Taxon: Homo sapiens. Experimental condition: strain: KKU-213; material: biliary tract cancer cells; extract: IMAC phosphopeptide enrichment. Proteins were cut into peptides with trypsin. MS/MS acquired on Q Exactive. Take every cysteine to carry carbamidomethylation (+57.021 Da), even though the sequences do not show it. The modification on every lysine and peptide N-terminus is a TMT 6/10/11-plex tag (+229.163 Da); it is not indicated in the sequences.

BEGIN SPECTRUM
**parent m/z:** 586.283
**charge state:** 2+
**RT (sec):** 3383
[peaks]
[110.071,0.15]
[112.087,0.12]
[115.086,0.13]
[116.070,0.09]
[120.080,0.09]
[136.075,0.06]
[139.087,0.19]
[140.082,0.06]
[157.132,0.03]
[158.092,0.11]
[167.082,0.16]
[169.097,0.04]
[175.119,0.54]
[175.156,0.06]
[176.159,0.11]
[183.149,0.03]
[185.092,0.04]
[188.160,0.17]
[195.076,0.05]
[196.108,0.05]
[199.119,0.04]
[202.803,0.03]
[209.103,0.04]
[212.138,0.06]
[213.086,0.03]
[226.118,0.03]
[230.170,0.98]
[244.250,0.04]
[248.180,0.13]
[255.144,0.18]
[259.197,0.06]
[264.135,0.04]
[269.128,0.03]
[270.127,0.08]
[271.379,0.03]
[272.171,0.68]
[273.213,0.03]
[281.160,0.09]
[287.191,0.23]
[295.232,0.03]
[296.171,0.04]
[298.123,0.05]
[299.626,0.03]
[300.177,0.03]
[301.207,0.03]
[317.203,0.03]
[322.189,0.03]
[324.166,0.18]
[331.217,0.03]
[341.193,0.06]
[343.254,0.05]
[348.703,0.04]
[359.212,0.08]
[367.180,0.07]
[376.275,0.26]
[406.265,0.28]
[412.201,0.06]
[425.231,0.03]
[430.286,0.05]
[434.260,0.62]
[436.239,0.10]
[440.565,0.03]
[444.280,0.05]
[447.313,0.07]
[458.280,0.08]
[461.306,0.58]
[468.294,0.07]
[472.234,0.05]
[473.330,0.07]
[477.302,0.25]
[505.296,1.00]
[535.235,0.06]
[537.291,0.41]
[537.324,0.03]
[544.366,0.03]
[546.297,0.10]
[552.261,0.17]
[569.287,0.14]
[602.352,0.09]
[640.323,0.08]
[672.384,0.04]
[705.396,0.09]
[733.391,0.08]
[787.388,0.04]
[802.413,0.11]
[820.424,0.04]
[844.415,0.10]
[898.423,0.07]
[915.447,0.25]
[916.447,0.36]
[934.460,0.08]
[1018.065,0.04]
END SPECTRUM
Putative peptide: GFAPMS[Phospho]PR
Chance of being right: 99%
Alternative assignments: none
Modifications: phosphorylation on S6; Calculated monoisotopic mass: 1170.5460 Da; Matched intensity: 53%; Bonds covered: 7 of 7; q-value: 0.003; From protein: Transcription elongation factor SPT5 (SUPT5H, O00267); Taxon: Homo sapiens; Residues the ladder does not order: none
Ion assignments:
R-NH3 immonium	112.09
F immonium	120.08
y1-NH3+	158.09
internal AP	169.10
y1+	175.12
whole tag	230.17
y2-NH3+	255.14
a1+	259.20
y2+	272.17
b1+	287.19
y3-H3PO4+	341.19
a2+	406.27
b2+	434.26
y4-H3PO4+	472.23
a3+	477.30
b3+	505.30
p-H3PO4++	537.29
y5-H3PO4+	569.29
b4+	602.35
y6-H3PO4+	640.32
a5+	705.40
b5+	733.39
y7-H3PO4+	787.39
b6-H3PO4+	802.41